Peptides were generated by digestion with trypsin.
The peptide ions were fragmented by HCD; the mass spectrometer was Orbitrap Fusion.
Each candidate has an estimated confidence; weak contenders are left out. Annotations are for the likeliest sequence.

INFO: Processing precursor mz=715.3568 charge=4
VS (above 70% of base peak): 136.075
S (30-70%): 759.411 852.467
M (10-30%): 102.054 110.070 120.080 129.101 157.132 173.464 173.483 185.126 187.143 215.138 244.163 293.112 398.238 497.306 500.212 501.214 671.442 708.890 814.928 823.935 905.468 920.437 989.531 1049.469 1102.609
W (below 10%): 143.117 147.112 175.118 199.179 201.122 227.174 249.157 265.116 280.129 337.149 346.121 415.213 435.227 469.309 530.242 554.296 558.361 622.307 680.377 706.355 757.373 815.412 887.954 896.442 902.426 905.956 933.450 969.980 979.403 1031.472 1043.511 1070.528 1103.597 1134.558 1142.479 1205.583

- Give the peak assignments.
  147.112: y1 | 852.467: y7 | 989.531: y8 | 1102.609: y9 | 680.377: y12(2+) | 708.890: y13(2+) | 759.411: y14(2+) | 823.935: y15(2+) | 905.468: y16(2+) | 969.980: y17(2+) | 815.412: y22(3+) | 185.126: b2 | 415.213: b4 | 530.242: b5 | 757.373: b8 | 920.437: b9 | 1049.469: b10 | 129.101: y1-H2O | 814.928: y15-H2O(2+) | 896.442: y16-H2O(2+) | 902.426: b9-H2O | 1031.472: b10-H2O | 157.132: a2 | 199.179: II-CO internal | 201.122: SI internal | 227.174: II internal | 265.116: YE-CO internal | 293.112: YE internal | 346.121: TED internal | 102.054: E immonium | 110.070: H immonium | 136.075: Y immonium

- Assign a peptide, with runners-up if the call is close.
  LATEDIGGYEYETGGSIIHPLNLHMK
Reliability: secure, 99%
Other candidates: n/a

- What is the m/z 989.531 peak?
  The ion at m/z 989.531 is y8, corresponding to the last 8 residues (HPLNLHMK), charge 1+.

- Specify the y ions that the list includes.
  y1, y7, y8, y9, y12, y13, y14, y15, y16, y17 and y22.

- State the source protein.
  Prenylcysteine oxidase 1 (H4Q32_022525, A0ABQ8MAQ9), residues 93 to 118; number of other genes with the same peptide: 1.